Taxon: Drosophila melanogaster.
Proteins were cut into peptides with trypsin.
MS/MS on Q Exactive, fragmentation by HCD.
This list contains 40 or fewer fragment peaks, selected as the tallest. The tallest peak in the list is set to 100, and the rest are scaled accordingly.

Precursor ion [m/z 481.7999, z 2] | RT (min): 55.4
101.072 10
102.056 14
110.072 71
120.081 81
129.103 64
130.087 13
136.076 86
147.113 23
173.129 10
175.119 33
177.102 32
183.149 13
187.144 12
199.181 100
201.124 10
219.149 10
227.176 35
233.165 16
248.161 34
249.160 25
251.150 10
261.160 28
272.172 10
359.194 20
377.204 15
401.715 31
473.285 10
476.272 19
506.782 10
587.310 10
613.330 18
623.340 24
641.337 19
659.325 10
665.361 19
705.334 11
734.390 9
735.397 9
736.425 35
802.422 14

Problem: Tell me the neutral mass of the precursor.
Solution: Neutral mass: 961.585 Da; formula: (m/z − 1.00728) × 2.

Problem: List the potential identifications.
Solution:
- IIIFVETK: high, 99%

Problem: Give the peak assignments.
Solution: 147.11: y1, 248.16: y2, 377.20: y3, 476.27: y4, 623.34: y5, 736.43: y6, 227.18: b2, 129.10: y1-H2O, 130.09: y1-NH3, 359.19: y3-H2O, 199.18: a2, 473.29: precursor-NH3^2, 102.06: E immonium, 120.08: F immonium